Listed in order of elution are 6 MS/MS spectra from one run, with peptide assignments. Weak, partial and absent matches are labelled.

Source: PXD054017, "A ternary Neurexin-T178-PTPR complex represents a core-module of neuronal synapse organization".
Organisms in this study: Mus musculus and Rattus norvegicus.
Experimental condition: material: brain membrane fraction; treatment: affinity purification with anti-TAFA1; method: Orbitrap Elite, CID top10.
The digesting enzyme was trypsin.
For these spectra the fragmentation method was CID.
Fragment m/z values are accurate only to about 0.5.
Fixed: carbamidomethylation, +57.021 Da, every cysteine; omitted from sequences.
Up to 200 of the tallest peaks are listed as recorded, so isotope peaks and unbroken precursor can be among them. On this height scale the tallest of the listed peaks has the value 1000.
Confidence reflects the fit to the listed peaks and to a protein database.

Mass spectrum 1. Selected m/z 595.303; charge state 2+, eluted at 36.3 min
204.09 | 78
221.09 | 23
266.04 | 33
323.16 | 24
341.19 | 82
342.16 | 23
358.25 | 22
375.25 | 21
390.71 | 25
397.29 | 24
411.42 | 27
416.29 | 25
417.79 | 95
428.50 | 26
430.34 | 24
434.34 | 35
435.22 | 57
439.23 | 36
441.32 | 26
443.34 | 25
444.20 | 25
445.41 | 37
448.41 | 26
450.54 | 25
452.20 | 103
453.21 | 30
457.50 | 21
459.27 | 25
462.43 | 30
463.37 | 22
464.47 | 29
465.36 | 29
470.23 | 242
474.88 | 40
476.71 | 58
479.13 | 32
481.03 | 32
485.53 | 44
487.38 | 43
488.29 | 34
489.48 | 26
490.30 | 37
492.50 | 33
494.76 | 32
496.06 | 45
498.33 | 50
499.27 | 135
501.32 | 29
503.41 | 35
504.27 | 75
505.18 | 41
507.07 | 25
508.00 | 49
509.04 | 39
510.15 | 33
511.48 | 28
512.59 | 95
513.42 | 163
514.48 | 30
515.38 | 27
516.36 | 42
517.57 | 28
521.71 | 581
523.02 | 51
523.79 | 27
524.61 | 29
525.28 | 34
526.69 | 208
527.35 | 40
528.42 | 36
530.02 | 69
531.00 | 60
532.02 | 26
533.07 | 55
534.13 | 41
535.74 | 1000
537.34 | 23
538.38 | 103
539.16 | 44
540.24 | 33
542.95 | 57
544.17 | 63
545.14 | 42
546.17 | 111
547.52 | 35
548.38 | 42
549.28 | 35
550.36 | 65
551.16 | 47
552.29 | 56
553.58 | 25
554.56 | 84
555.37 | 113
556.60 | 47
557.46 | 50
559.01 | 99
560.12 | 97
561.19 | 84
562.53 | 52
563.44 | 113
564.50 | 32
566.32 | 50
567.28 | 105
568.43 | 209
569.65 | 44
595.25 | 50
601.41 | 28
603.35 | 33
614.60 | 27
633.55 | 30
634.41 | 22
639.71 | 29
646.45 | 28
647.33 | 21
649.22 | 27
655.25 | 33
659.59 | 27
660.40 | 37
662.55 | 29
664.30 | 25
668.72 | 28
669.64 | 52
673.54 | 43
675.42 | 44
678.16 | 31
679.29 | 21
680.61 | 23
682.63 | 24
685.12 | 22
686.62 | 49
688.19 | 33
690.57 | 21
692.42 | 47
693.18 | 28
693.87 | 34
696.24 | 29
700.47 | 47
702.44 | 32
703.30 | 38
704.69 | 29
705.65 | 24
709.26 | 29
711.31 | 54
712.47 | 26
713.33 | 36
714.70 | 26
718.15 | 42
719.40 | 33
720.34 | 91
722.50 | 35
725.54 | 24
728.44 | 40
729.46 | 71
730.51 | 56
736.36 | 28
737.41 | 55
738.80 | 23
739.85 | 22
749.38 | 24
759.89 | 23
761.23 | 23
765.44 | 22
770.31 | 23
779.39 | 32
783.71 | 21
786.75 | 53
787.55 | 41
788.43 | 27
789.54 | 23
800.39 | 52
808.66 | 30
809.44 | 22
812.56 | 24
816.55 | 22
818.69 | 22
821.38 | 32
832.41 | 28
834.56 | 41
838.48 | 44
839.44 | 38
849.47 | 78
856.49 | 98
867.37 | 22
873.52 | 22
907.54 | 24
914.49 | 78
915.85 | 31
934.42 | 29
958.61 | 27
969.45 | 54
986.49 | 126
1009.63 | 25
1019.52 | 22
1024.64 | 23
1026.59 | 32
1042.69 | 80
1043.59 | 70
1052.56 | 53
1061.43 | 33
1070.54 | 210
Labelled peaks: 521.71 [y9++]; 470.23 [y4+]; 986.49 [b8+]; 452.20 [y4-H2O+]; 720.34 [b6+]; 341.19 [y3+]; 1042.69 [y9+]; 204.09 [y2+]; 439.23 [b3+]
Match: FKYGIE[Dehydrated]EHGK
Confidence: moderate, 80%
Alternative assignments: FKYGIEE[Dehydrated]HGK - very low, 5%

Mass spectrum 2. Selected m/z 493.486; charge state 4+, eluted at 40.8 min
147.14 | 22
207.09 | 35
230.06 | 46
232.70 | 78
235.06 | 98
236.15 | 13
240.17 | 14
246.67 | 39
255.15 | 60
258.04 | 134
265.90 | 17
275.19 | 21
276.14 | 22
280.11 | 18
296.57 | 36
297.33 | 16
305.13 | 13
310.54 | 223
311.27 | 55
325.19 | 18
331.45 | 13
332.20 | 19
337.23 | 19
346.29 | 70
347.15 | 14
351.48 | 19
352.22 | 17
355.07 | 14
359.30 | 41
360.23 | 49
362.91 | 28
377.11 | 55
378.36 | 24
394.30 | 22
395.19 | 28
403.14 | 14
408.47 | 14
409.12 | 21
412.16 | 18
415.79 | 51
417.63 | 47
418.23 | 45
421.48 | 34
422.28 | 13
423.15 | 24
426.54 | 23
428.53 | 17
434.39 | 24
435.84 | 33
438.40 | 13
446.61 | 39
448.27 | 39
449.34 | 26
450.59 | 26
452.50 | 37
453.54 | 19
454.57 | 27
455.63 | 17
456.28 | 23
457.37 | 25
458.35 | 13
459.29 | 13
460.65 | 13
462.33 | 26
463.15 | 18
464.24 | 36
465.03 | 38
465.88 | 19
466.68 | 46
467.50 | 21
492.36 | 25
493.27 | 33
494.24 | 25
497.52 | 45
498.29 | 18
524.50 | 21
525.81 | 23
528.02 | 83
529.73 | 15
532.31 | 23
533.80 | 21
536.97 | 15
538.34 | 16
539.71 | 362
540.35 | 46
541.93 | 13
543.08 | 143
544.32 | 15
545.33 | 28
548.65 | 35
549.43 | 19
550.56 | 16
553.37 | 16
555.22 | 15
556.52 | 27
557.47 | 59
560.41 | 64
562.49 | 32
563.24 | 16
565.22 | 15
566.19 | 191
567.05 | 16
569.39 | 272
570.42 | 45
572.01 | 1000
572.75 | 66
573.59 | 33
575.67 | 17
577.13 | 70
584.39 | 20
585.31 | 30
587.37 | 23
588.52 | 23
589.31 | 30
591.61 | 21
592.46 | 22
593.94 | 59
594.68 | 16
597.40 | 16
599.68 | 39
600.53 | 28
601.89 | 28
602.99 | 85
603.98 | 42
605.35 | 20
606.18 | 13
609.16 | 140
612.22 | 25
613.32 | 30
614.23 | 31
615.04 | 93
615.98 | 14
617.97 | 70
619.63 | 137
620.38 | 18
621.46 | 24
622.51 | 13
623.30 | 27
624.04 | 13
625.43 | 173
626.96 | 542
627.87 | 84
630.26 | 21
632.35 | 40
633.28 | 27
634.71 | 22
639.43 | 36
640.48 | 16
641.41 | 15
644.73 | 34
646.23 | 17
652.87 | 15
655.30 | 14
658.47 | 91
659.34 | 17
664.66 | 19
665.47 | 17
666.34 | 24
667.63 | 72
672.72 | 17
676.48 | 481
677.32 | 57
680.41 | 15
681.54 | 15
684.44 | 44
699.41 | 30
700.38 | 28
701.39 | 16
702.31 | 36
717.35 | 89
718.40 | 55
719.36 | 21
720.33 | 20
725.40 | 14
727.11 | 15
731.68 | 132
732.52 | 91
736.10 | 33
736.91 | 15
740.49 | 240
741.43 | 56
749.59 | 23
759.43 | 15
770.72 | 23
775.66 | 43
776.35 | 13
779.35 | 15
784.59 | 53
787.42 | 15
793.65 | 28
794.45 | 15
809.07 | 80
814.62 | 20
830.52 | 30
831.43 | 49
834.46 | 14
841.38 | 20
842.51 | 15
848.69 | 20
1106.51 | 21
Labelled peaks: 626.96 [y10++]; 676.48 [y11++]; 539.71 [y13+++]; 569.39 [y9++]; 740.49 [y12++ or b12-H2O++]; 310.54 [b5++]; 566.19 [b14+++ or y14-H2O+++]; 625.43 [y15+++]; 609.16 [b15+++]; 258.04 [b2+]; 731.68 [y12-H2O++ or y12-NH3++]; 717.35 [y6+]; 377.11 [y3+]; 830.52 [y7+]; 276.14 [y2+]; 147.14 [y1+]; 630.26 [y5+]
Match: PCPHQVDCFLSRPTEK
Confidence: very high, 99%
Monoisotopic mass: 1969.9139 Da; Explained intensity: 32%; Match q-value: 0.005

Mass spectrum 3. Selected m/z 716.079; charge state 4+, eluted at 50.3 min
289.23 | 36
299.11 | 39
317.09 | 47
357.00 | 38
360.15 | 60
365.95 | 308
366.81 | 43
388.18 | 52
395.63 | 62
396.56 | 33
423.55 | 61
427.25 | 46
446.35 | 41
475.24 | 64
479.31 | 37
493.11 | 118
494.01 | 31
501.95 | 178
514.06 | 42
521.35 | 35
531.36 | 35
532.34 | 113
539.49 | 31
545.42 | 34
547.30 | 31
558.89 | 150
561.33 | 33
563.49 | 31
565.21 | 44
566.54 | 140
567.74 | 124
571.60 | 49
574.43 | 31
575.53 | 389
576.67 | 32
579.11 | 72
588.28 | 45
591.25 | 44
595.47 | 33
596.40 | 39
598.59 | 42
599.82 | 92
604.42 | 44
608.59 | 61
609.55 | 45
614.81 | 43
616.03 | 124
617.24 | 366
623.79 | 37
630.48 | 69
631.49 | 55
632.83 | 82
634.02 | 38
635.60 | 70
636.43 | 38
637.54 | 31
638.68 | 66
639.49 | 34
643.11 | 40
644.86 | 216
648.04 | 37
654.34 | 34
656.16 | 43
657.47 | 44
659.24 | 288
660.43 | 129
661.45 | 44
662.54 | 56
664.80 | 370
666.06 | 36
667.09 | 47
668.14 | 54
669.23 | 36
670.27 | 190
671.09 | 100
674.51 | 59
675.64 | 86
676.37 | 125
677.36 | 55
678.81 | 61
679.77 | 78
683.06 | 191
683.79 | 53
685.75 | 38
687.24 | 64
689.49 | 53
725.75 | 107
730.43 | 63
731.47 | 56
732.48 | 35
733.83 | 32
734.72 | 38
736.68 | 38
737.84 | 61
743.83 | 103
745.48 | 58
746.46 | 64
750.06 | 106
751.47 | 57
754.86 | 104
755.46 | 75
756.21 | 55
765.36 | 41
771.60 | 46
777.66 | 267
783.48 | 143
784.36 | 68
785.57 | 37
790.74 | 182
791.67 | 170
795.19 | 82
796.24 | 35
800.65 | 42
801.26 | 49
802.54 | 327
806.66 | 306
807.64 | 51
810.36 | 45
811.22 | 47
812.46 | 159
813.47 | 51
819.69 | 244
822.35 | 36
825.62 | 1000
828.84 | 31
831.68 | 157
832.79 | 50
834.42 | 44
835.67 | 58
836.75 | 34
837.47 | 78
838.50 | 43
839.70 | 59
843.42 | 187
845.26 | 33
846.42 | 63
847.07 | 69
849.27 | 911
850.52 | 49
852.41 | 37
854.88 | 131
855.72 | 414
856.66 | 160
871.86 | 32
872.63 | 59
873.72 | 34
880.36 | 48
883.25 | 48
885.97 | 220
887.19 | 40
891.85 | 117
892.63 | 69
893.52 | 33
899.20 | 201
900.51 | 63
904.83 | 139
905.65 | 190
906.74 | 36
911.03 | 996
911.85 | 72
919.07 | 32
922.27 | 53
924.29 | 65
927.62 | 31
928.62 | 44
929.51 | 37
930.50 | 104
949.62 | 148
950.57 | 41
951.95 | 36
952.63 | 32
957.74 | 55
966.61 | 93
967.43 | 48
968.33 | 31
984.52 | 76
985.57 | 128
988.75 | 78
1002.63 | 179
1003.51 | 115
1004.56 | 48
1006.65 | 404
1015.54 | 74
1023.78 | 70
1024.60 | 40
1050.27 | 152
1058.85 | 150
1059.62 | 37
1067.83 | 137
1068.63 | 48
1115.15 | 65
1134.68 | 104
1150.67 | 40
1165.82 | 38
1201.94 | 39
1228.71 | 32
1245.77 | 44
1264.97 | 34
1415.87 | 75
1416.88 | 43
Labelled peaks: none
Match: unknown

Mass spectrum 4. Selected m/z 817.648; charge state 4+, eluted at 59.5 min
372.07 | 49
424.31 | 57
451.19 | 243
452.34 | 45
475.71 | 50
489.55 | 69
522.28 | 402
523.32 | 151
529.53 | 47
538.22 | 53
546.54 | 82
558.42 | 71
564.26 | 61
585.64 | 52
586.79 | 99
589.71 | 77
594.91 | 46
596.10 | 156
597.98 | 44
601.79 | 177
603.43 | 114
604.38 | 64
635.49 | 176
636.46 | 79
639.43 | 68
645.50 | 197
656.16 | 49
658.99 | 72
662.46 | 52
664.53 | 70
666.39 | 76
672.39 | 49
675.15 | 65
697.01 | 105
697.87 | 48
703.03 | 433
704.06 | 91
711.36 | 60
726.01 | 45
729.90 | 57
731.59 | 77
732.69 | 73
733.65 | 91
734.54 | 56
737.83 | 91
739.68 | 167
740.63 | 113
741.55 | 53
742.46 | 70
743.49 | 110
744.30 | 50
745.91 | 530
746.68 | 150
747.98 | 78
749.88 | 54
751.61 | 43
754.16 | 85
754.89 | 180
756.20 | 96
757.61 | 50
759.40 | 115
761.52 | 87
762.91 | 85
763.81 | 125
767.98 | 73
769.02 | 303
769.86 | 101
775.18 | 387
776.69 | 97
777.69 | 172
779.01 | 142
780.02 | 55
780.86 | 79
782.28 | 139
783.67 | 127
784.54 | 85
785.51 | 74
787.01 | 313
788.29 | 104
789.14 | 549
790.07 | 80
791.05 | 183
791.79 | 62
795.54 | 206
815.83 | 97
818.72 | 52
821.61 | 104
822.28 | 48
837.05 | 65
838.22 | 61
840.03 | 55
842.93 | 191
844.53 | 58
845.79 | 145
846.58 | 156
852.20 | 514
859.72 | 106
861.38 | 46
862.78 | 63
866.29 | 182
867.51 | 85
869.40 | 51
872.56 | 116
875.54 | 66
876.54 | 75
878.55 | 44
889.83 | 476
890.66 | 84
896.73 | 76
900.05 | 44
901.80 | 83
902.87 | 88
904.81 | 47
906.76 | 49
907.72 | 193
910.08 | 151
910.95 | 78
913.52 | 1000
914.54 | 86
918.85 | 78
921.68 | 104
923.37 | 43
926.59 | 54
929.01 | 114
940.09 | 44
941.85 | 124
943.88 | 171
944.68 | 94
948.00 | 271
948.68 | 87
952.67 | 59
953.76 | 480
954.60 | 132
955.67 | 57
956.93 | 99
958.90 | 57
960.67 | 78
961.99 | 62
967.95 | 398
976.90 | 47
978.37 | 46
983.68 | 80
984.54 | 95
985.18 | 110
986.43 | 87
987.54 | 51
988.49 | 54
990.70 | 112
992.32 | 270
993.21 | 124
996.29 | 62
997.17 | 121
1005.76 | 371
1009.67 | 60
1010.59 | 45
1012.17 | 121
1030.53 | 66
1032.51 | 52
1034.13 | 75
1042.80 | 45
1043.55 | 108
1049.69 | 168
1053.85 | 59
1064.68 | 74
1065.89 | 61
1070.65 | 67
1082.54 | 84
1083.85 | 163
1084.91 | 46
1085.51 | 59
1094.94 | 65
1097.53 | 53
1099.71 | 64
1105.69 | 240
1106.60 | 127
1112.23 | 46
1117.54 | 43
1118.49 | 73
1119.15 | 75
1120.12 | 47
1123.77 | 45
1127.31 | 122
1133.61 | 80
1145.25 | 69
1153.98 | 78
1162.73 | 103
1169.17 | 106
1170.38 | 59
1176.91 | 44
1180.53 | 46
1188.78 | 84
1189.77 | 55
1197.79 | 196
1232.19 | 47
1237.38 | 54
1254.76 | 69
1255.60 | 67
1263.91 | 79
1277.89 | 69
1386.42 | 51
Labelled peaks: none
Match: unassigned

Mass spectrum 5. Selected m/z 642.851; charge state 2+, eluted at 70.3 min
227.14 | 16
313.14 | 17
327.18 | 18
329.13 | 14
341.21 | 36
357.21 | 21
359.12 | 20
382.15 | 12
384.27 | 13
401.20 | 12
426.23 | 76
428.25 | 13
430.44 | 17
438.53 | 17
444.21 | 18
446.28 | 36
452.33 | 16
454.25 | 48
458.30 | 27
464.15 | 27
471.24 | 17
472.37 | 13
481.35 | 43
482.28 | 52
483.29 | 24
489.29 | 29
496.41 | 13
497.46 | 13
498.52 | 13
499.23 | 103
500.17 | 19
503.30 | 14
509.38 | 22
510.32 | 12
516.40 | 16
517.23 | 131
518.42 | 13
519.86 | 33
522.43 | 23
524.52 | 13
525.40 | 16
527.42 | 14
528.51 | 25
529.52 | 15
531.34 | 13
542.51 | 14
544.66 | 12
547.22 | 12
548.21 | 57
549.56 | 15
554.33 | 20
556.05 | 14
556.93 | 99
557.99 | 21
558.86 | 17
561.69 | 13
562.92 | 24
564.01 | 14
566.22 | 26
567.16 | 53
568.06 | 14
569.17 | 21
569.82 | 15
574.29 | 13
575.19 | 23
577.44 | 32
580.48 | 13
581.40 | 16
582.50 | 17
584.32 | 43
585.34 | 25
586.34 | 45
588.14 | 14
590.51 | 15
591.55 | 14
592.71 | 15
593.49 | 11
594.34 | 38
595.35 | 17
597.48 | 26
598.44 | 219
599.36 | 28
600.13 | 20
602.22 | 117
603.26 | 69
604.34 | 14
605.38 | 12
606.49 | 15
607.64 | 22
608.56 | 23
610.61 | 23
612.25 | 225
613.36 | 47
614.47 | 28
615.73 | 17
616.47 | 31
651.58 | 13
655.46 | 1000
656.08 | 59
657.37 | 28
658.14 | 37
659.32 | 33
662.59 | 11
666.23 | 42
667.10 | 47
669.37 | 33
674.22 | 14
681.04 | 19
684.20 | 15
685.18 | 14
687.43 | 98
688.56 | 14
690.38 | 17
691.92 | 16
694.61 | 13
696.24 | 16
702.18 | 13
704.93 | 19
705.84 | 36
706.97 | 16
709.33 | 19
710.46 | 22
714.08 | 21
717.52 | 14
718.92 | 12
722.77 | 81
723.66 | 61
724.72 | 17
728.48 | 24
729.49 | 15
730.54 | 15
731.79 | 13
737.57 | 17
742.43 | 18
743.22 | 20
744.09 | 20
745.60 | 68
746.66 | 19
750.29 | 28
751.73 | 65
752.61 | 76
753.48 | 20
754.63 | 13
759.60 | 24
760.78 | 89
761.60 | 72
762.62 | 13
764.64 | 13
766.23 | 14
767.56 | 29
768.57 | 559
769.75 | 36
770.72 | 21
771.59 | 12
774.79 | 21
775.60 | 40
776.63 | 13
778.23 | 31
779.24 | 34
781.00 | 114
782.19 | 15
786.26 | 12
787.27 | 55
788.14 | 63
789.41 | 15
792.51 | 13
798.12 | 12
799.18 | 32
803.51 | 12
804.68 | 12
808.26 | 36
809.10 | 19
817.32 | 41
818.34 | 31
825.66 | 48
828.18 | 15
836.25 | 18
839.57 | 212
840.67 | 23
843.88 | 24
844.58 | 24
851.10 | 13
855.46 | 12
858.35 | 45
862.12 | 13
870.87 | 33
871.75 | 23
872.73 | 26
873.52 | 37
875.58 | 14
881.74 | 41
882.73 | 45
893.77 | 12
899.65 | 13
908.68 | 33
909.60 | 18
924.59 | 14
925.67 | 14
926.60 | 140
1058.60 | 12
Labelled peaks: 655.46 [y6+]; 768.57 [y7+]; 612.25 [b6-H2O+]; 598.44 [y5+]; 839.57 [y8+]; 926.60 [y9+]; 517.23 [b5+]; 499.23 [b5-H2O+]; 556.93 [y10++]; 687.43 [b7+]; 613.36 [b6-H2O+ isotope]; 341.21 [b3-H2O+]; 446.28 [b4+]; 769.75 [y7+ isotope]; 669.37 [b7-H2O+]; 489.29 [a5+]; 599.36 [y5+ isotope]; 840.67 [y8+ isotope]; 357.21 [y3+]; 500.17 [b5-H2O+ isotope]; 688.56 [b7+ isotope]; 518.42 [b5+ isotope]
Match: GDWSALGKLLD[Dehydrated]K
Confidence: low, 45%

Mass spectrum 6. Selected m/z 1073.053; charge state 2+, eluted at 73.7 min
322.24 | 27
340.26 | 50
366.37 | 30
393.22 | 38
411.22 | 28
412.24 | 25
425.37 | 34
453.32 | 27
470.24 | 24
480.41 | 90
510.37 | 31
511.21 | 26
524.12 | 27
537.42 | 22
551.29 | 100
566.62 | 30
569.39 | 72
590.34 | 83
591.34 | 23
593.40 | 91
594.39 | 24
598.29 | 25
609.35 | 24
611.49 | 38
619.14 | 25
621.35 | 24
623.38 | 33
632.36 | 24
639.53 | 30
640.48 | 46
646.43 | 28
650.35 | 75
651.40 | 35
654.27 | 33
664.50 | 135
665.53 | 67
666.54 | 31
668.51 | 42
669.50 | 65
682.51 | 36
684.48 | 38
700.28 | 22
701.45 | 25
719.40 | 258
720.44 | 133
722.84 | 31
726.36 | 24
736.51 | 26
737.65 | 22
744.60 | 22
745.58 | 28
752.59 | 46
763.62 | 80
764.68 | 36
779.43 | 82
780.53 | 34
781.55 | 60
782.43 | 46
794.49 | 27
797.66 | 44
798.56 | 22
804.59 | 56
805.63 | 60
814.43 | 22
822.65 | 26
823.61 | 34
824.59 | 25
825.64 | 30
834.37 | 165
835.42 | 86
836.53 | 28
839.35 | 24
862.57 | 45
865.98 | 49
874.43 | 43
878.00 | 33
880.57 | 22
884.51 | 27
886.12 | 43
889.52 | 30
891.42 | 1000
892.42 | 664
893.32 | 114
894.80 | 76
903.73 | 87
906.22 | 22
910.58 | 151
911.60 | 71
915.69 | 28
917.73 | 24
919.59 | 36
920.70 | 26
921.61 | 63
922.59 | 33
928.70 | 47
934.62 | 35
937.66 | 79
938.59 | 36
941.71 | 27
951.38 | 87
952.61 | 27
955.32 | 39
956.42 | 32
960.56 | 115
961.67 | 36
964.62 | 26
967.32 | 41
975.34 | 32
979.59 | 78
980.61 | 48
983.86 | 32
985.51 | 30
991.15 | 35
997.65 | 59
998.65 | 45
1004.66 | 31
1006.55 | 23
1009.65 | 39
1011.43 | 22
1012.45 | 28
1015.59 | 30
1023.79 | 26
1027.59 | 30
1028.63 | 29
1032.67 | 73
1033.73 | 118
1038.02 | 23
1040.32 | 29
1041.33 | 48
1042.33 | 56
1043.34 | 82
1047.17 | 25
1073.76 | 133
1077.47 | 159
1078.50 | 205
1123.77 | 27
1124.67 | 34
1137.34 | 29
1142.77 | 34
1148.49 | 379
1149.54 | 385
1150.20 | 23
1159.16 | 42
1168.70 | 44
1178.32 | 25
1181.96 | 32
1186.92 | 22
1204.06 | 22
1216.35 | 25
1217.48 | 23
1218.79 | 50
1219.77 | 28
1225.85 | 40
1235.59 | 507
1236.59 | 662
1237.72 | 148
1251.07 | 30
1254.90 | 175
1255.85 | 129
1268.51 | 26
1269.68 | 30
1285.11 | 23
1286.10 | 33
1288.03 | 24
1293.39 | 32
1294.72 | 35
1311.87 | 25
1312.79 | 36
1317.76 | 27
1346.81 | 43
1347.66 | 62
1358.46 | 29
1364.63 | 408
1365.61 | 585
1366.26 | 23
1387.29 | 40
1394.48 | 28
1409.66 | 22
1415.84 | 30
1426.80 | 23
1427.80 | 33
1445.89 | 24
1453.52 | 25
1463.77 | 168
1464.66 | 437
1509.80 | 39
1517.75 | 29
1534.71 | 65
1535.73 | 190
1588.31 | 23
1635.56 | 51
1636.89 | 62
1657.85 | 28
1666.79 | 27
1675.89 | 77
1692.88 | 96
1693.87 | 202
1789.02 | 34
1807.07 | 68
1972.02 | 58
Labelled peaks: 891.42 [y8+]; 892.42 [y8+ isotope]; 1235.59 [y11+]; 1364.63 [y12+]; 1148.49 [y10+]; 719.40 [y6+]; 1254.90 [b12+]; 1463.77 [y13+]; 834.37 [y7+]; 1077.47 [y9+]; 910.58 [b9+]; 664.50 [b7-H2O+]; 720.44 [y6+ isotope]; 1255.85 [b12+ isotope]; 1692.88 [y16+]; 593.40 [b6-H2O+]; 480.41 [y4+]; 903.73 [y17++]; 835.42 [y7+ isotope]; 590.34 [y5-H2O+]; 763.62 [b8-H2O+]; 979.59 [b10-H2O+]; 911.60 [b9+ isotope]; 665.53 [b7-H2O+ isotope]; 1534.71 [y14+]; 781.55 [b8+]; 997.65 [b10+]; 340.26 [b3+]; 980.61 [b10-H2O+ isotope]; 998.65 [b10+ isotope]; 874.43 [y8-NH3+]; 393.22 [y3+]; 611.49 [b6+]; 764.68 [b8-H2O+ isotope]; 682.51 [b7+]; 425.37 [a4+]; 510.37 [b5+]; 1517.75 [y14-NH3+]; 453.32 [b4+]; 594.39 [b6-H2O+ isotope]; 1426.80 [b14+]
Match: ILLLGTAVESAWGDE[Dehydrated]QSAFR
Confidence: low, 40%
Alternative assignments: ILLLGTAVESAWGDEQS[Dehydrated]AFR - low, 40%; ILLLGTAVESAWGD[Dehydrated]EQSAFR - very low, 5%